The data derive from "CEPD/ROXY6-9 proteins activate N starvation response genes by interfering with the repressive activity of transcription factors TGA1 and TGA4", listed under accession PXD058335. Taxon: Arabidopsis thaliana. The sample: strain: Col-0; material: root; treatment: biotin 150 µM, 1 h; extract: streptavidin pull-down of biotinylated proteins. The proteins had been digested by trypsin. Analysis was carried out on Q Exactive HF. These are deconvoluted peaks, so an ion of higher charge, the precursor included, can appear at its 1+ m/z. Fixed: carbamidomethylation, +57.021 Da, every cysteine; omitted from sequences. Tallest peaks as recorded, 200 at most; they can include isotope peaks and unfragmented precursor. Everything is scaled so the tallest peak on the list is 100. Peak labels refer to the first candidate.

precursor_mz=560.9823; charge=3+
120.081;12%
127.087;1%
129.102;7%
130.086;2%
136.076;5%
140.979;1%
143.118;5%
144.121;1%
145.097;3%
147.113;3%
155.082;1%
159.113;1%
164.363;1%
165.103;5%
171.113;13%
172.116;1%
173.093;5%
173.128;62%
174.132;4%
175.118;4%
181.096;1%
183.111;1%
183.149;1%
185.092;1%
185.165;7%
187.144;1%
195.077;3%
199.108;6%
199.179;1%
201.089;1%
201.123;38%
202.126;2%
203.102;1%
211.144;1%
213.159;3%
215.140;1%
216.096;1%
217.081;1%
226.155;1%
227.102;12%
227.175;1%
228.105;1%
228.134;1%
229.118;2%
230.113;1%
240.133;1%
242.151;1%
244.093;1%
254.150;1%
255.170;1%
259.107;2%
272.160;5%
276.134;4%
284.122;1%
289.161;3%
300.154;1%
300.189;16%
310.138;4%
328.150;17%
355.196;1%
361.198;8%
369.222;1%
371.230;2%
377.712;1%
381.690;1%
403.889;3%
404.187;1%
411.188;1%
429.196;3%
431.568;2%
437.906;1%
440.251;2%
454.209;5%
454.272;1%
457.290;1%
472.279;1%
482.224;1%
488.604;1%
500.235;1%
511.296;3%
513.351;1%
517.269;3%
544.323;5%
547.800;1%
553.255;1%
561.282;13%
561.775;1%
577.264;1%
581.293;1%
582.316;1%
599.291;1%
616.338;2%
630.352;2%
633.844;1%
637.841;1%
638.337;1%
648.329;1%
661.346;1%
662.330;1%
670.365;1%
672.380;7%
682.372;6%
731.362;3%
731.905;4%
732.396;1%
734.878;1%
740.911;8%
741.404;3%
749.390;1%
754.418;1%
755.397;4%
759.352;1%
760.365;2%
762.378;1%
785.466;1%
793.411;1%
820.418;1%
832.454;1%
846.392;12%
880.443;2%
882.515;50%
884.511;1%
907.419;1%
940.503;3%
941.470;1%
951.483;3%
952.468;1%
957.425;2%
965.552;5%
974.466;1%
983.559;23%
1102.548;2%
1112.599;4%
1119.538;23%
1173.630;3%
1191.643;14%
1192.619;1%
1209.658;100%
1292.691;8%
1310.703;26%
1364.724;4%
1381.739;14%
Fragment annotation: [(147.113, "y1 +K"), (457.290, "y4 +RPG"), (544.323, "y5 +S"), (672.380, "y6 +Q"), (785.466, "y7 +L"), (882.515, "y8 +P"), (983.559, "y9 +T"), (1112.599, "y10 +E"), (1209.658, "y11 +P"), (1310.703, "y12 +T"), (1381.739, "y13 +A"), (740.911, "y14(2+) +V"), (201.123, "b2 +SL"), (300.189, "b3 +V"), (371.230, "b4 +A"), (472.279, "b5 +T"), (129.102, "y1-H2O"), (130.086, "y1-NH3"), (965.552, "y9-H2O"), (547.800, "y10-H2O(2+)"), (1191.643, "y11-H2O"), (1192.619, "y11-NH3"), (1292.691, "y12-H2O"), (1364.724, "y13-NH3"), (731.905, "y14-H2O(2+)"), (732.396, "y14-NH3(2+)"), (183.111, "b2-H2O"), (454.272, "b5-H2O"), (682.372, "b13-NH3(2+)"), (173.128, "a2"), (127.087, "internal-PG-CO"), (143.118, "internal-VA-CO"), (145.097, "internal-AT-CO"), (155.082, "internal-PG"), (171.113, "internal-VA"), (173.093, "internal-AT"), (181.096, "internal-TP-H2O"), (183.149, "internal-PL-CO"), (185.165, "internal-LV-CO"), (199.108, "internal-TP"), (211.144, "internal-PL"), (213.159, "internal-LV"), (216.096, "internal-QS"), (227.102, "internal-PE"), (242.151, "internal-LQ"), (254.150, "internal-VAT-H2O"), (272.160, "internal-VAT"), (310.138, "internal-TPE-H2O"), (328.150, "internal-TPE"), (429.196, "internal-TPET"), (440.251, "internal-TPLQ"), (144.121, "internal-VA-CO iso1"), (172.116, "internal-VA iso1"), (174.132, "a2 iso1"), (202.126, "b2 iso1"), (228.105, "internal-PE iso1")]
Candidate sequences:
* SLVATPETPLQSRPGK (0.99)
Modified residues: none
Formula: C73H125N21O24
Error: +2.6 ppm
Matched intensity: 73%
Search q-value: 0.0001
Precursor neutral mass: 1679.925 Da